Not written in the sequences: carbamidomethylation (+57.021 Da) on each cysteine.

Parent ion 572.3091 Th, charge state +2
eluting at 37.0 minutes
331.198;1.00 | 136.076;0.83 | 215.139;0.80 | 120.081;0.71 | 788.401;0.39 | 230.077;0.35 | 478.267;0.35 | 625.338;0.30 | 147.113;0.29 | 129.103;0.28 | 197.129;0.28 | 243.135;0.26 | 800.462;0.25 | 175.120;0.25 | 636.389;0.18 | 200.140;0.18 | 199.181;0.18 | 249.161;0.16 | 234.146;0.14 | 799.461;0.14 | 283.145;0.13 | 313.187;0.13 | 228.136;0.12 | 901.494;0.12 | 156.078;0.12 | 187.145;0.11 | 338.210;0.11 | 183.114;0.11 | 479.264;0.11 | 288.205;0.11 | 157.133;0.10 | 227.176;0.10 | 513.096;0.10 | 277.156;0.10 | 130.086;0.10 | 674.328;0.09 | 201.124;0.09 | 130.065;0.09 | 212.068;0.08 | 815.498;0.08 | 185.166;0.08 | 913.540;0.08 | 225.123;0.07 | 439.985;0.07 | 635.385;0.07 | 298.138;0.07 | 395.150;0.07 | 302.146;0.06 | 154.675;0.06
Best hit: ELLYFFPSK
Reliability: near certain, 99%
Monoisotopic mass: 1142.6012 Da
Intensity explained: 64%
Backbone bonds with an ion: 7 of 8
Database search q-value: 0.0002
Stretches of unproven order: E1-L2
Marked peaks: imm. F = 120.081; y1-H2O = 129.103; y1-NH3 = 130.086; imm. Y = 136.076; y1 = 147.113; int. LL-CO = 199.181; a2 = 215.139; b2-H2O = 225.123; int. LL = 227.176; y2 = 234.146; b2 = 243.135; int. LY-CO = 249.161; int. LY = 277.156; y3-H2O = 313.187; y3 = 331.198; b3-H2O = 338.210; y4 = 478.267; y5 = 625.338; y6 = 788.401; y7 = 901.494

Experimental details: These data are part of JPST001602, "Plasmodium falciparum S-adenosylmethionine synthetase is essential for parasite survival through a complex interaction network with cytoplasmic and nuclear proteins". Conditions of this sample: organism: Plasmodium falciparum; strain: NF54; extract: streptavidin pull-down of biotinylated proteins; method: nanoLC-MS/MS Orbitrap Exploris 480 DDA positive mode. enzyme=trypsin. Dissociation method: HCD.